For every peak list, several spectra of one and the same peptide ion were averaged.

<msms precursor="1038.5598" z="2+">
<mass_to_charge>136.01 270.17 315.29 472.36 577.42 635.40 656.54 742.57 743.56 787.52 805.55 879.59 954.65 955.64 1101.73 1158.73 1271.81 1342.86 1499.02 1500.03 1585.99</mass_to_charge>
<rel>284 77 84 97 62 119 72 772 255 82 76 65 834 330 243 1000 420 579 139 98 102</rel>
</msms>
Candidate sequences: {"YVLDSGVALGFPDGLLINGR": 0.90}
PTMs: none; Formula: C95H150N24O28; Theoretical neutral mass: 2075.1051 Da; Share of listed intensity explained: 87%
Peak labels: 1158.73 = y11; 954.65 = y9; 742.57 = y7; 1342.86 = y13; 1271.81 = y12; 955.64 = y9 isotope; 743.56 = y7 isotope; 1101.73 = y10; 1499.02 = y15; 635.40 = b6; 1585.99 = y16; 1500.03 = y15 isotope; 787.52 = b8-H2O; 805.55 = b8

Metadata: Sample: Zea mays. The technique used to fragment the peptides was HCD. Low-resolution MS/MS; allow 0.5 m/z on fragment masses.